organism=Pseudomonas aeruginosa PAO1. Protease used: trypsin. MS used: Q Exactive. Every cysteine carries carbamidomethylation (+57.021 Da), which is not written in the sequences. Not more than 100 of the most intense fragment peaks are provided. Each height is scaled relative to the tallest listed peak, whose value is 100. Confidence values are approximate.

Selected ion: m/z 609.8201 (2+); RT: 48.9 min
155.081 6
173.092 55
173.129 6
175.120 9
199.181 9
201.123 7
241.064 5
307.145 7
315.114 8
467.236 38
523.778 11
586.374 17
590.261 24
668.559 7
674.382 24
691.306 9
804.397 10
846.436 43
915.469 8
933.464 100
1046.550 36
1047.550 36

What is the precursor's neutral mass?
1217.626 Da, calculated as (m/z − 1.00728) × 2.

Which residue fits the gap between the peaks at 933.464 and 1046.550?
The gap is 113.086, which matches leucine or isoleucine (L/I), residue mass 113.084.

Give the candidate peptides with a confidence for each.
TALSGDELKER (prob. 99%)

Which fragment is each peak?
933.464 y(8)
173.092 b(2)
846.436 y(7)
467.236 y(8)++
1047.550 y(9) isotope
1046.550 y(9)
674.382 y(5)
523.778 y(9)++
175.120 y(1)
915.469 b(9)
201.123 int LS
173.129 int LS-CO
155.081 b(2)-H2O